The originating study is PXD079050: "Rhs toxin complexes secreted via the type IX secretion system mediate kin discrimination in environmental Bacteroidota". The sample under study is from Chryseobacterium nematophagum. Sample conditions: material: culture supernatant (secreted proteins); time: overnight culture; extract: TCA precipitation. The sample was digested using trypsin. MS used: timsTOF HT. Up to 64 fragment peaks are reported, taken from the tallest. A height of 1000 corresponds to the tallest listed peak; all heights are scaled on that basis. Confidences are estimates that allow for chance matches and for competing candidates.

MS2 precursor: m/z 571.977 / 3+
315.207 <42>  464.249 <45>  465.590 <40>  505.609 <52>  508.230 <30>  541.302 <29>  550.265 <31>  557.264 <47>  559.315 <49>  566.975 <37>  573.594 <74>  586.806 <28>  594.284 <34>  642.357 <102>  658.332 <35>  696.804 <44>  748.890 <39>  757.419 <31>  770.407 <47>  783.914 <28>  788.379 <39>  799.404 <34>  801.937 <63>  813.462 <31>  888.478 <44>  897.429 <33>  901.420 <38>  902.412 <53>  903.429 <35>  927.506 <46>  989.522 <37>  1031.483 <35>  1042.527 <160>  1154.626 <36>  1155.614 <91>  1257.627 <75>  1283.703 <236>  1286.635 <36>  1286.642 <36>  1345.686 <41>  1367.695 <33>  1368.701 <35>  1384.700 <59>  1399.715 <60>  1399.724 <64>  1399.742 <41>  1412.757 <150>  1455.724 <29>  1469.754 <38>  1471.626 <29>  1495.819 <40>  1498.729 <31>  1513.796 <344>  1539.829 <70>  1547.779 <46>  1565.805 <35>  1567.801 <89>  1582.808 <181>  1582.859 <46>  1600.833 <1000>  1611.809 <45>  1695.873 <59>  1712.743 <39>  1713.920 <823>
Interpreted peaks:
mz,ion
1600.833,y14
1713.920,prec
1513.796,y13
1283.703,y11
1582.808,y14-H2O
1042.527,y9
1412.757,y12
642.357,y11++
1155.614,y10
1567.801,b14
1399.715,b12
559.315,b5
770.407,b7-NH3
927.506,y8
464.249,y8++
315.207,y3
748.890,b13++
813.462,y7
541.302,b5-H2O
Proposed peptide: ISTEKLDNENRVPAK
Reliability: 99%
Modified residues: none
Molecular formula: C72H124N22O26
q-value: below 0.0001
Precursor neutral mass: 1712.909 Da
Residues the ladder does not order: E9-V12